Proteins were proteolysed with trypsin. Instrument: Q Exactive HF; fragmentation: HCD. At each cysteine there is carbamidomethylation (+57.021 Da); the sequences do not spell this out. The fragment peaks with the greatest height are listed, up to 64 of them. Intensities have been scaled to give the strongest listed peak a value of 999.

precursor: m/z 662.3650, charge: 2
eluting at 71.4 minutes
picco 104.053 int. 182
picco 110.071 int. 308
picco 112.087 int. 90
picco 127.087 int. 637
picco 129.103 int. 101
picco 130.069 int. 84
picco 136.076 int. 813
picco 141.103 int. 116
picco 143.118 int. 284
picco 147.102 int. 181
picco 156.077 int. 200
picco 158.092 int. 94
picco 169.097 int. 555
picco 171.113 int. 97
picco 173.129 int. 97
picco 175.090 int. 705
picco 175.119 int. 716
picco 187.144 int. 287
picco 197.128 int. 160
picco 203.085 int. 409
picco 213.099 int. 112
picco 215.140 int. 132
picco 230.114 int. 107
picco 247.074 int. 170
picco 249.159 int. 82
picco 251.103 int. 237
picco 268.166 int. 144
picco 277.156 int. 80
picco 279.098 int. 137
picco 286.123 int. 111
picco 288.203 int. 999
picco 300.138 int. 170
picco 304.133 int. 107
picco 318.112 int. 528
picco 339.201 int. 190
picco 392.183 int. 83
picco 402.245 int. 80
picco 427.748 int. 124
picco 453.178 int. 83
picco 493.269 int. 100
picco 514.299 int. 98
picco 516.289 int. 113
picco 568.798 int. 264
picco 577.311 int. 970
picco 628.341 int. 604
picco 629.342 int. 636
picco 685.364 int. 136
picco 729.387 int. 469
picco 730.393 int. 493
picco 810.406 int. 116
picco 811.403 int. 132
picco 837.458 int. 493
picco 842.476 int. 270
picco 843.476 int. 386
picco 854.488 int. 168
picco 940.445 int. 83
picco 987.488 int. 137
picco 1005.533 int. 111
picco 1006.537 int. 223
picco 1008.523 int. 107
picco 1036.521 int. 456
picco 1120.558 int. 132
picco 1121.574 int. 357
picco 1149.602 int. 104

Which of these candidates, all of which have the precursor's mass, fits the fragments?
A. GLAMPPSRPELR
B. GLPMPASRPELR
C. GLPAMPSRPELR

Pick C, GLPAMPSRPELR. The b and y ions that match come to 9 for A, 8 for B and 12 for C.

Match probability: 0.99
Explained peaks:
immonium M: 104.053
immonium R-17: 112.087
a(2): 143.118
y(1)-17: 158.092
b(2): 171.113
y(1): 175.119
b(3): 268.166
y(2): 288.203
int(PAM): 300.138
b(4): 339.201
y(7)(2+): 427.748
y(8)(2+): 493.269
y(4): 514.299
y(10)-17(2+): 568.798
y(10)(2+): 577.311
y(7)-17: 837.458
y(7): 854.488
b(10): 1036.521
b(11): 1149.602